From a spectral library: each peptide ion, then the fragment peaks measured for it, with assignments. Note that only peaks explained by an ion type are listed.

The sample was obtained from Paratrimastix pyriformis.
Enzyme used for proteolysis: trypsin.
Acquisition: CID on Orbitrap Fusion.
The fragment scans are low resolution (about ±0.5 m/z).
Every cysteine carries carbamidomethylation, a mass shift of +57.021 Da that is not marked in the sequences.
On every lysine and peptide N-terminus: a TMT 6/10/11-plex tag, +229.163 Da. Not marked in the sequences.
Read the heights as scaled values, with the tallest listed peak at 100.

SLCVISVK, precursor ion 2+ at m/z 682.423
[1047.62] 30 y7
[988.64] 21 b7
[934.53] 43 y6
[889.59] 38 b6
[803.42] 11 b5 M+1
[802.43] 66 b5
[774.37] 43 y5
[689.25] 24 b4
[675.37] 62 y4
[673.31] 46 precursor-H2O++
[658.45] 8 y4-NH3
[657.29] 8 y4-H2O
[590.27] 49 b3
[562.30] 100 y3 or a3
[475.35] 26 y2
[430.27] 36 b2
[402.17] 18 a2
[377.08] 7 y1 M+1
[376.26] 73 y1
[317.22] 31 b1
[289.27] 8 a1
Est. probability: 0.99

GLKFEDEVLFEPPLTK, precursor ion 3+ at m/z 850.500
[1767.03] 5 b11 M+1
[1766.08] 10 b11
[1075.84] 5 y14++
[1060.51] 6 y7
[914.71] 4 y6 M+1
[913.55] 6 y6
[883.81] 100 b11++
[819.18] 33 b10++
[785.51] 32 y5 M+1
[784.36] 50 y5
[757.42] 4 b3
[745.92] 26 b9++
[689.06] 31 b8++
[687.43] 7 y4
[590.45] 4 y3
[574.93] 17 b6++
[477.28] 7 y2
[392.87] 26 y5++
[376.34] 6 y1
[344.31] 4 y4++
Est. probability: 0.99

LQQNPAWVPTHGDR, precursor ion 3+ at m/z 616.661
[1167.66] 9 b8 M+1
[1166.72] 10 b8
[968.51] 19 y8 M+1
[967.45] 24 y8
[881.44] 41 b6
[782.32] 10 y7 M+1
[781.35] 21 y7
[714.40] 21 b4 M+1
[713.33] 39 b4
[683.24] 47 y6 M+1
[682.24] 100 y6
[610.95] 10 precursor-H2O+++
[599.20] 24 b3
[585.23] 87 y5
[584.28] 7 b8++
[581.24] 31 b3-H2O
[568.56] 33 y10++
[534.45] 65 b7++
[484.40] 19 y8++
[471.17] 6 b2
[405.84] 31 b5++
[341.73] 19 y6++
Est. probability: 0.99

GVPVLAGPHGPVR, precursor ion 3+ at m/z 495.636
[719.33] 65 y7
[695.39] 41 b5
[662.19] 49 y6
[656.00] 78 b12++
[600.12] 63 y12++
[583.29] 44 b4 M+1
[582.30] 100 b4
[489.51] 99 precursor-H2O+++
[428.23] 53 y4
[395.79] 64 y8++
[360.19] 63 y7++
[175.15] 74 y1
Est. probability: 0.99

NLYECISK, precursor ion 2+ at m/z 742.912
[1141.72] 41 y7
[1109.56] 19 b7
[1029.53] 6 y6 M+1
[1028.52] 79 y6
[1022.54] 27 b6
[909.36] 27 b5
[881.38] 8 a5
[865.36] 43 y5
[847.29] 6 y5-H2O
[749.44] 21 b4
[736.33] 53 y4
[734.15] 100 precursor-H2O++
[719.38] 13 y4-NH3
[718.39] 5 y4-H2O
[621.33] 3 b3 M+1
[620.32] 49 b3
[592.27] 9 a3
[576.32] 19 y3
[558.30] 7 y3-H2O
[463.27] 49 y2
[457.23] 50 b2
[445.23] 4 y2-H2O
[429.28] 25 a2
[376.28] 21 y1
[344.23] 45 b1
[316.17] 11 a1
Est. probability: 0.99

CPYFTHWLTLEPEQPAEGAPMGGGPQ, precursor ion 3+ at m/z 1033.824
[1678.83] 2 b11 M+1
[1677.89] 2 b11
[1552.67] 13 y16 M+1
[1551.70] 16 y16
[1423.80] 25 y15 M+1
[1422.65] 32 y15
[1371.87] 3 b22++
[1343.45] 12 b21++
[1197.46] 3 y13 M+1
[1196.60] 4 y13
[1165.34] 17 b17++
[1100.75] 7 b16++
[1069.55] 15 y12 M+1
[1068.49] 19 y12
[1016.88] 72 b14++
[952.60] 13 b13++
[900.33] 4 y10
[839.55] 100 b11++
[775.13] 24 b10++
[771.26] 5 y9
[766.10] 29 b10-H2O++
[667.73] 10 b8++
[644.25] 10 y7 M+1
[643.21] 24 y7
[518.38] 3 b6++
[415.03] 3 y5
Est. probability: 0.99